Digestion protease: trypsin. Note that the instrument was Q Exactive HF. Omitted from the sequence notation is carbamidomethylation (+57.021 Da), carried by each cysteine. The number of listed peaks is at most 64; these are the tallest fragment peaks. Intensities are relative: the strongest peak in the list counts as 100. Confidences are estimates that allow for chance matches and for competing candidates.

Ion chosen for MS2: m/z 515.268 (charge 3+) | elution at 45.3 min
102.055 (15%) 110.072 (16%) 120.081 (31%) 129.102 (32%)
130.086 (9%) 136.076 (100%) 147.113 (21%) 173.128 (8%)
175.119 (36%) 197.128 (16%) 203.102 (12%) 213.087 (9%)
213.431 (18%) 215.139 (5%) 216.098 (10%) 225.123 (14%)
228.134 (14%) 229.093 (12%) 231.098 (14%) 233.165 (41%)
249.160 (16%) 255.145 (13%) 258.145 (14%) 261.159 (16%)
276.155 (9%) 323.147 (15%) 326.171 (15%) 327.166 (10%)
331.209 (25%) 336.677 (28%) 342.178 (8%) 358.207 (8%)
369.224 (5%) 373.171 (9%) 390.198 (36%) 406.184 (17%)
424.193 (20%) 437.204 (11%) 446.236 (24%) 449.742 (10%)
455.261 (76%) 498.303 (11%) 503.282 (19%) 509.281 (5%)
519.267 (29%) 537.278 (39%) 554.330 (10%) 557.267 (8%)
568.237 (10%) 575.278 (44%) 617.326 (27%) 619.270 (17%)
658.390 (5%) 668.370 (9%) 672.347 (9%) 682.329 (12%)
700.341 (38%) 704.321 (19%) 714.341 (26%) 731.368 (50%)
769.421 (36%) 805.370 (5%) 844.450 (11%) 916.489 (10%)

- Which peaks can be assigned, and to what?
  y1 (147.113); y2 (276.155); y3 (390.198); y4 (503.282); y5 (617.326); y6 (731.368); y7 (844.450); b3 (323.147); b4 (424.193); b5 (537.278); b6 (700.341); y1-18 (129.102); y1-17 (130.086); y2-18 (258.145); y3-17 (373.171); y6-17 (714.341); b4-18 (406.184); b5-18 (519.267); b6-18 (682.329); a5 (509.281); a6 (672.347); internal TI-18 (197.128); internal TI (215.139); internal IN (228.134); internal NN (229.093); internal INN (342.178); immonium E (102.055); immonium H (110.072); immonium Y (136.076)

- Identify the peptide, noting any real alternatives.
  ANHTIYINNLNEK - 0.99
Likely interfering peptide: IFTNVPPNK [z=2] - b2 (261.159); y3 (358.207); y4 (455.261); y5 (554.330); y6 (668.370); b7 (769.421); y8 (916.489)